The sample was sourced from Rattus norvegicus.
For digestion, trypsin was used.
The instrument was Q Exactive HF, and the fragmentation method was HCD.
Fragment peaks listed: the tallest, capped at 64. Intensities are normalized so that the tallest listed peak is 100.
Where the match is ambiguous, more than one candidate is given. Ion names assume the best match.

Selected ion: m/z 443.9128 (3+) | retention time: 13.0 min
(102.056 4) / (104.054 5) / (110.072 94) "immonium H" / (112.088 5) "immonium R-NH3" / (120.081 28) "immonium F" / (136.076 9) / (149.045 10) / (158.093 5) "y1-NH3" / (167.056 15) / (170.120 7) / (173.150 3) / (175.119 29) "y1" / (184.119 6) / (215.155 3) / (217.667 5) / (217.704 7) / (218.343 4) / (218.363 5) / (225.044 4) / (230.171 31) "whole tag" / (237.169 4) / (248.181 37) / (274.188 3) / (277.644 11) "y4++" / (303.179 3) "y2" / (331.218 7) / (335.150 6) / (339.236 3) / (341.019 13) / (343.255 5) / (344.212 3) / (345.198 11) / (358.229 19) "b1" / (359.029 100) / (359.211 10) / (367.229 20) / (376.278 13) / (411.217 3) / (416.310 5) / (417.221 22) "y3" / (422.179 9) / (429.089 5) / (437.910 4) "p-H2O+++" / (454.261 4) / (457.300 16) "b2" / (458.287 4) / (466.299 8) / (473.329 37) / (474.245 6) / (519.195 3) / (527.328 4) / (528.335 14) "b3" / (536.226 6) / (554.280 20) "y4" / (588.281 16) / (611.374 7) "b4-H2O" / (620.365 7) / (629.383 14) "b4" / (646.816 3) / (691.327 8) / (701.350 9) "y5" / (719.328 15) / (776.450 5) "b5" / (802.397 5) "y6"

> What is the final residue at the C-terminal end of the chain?
That is arginine (R).

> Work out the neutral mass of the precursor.
Multiplying (m/z − 1.00728) by 3 gives a neutral mass of 1328.717 Da.

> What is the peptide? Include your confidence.
[+229.1629]-QVATFHNQR
Confidence: confident

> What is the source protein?
Ribosome production factor 1 (Rpf1, Q5RJS9), residues 277 to 285.